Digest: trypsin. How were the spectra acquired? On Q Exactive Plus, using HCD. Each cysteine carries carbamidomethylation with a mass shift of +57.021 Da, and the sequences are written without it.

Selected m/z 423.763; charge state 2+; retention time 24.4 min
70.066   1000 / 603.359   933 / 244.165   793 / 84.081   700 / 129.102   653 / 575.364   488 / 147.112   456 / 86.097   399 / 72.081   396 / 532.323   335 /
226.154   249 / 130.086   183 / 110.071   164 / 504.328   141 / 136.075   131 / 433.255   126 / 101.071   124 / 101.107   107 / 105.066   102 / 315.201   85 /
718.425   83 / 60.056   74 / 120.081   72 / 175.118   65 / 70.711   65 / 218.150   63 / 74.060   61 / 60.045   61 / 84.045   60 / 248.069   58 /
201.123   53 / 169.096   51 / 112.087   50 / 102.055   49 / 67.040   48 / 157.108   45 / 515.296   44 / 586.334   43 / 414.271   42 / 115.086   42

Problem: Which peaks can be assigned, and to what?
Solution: {"y1 +K": 147.112, "y2 +P": 244.165, "y3 +A": 315.201, "y4 +V": 414.271, "b3 +RYI": 433.255, "b4 +V": 532.323, "b5 +A": 603.359, "y1-H2O": 129.102, "y1-NH3": 130.086, "y2-H2O": 226.154, "b4-NH3": 515.296, "b5-NH3": 586.334, "a4": 504.328, "a5": 575.364, "AP internal": 169.096, "Imm-P": 70.066, "Imm-V": 72.081, "Imm-K-NH3": 84.081, "Imm-L/I": 86.097, "Imm-K": 101.107, "Imm-R-NH3": 112.087, "Imm-Y": 136.075}

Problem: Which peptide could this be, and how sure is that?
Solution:
#1 RYIVAPK | secure, 99%

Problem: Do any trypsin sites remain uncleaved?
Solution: No cut occurred after R1, so the count is 1.

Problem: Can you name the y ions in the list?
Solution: y1, y2, y3 and y4.

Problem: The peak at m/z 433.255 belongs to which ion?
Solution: The signal at m/z 433.255 corresponds to b3, namely the first 3 residues (RYI), charge 1+.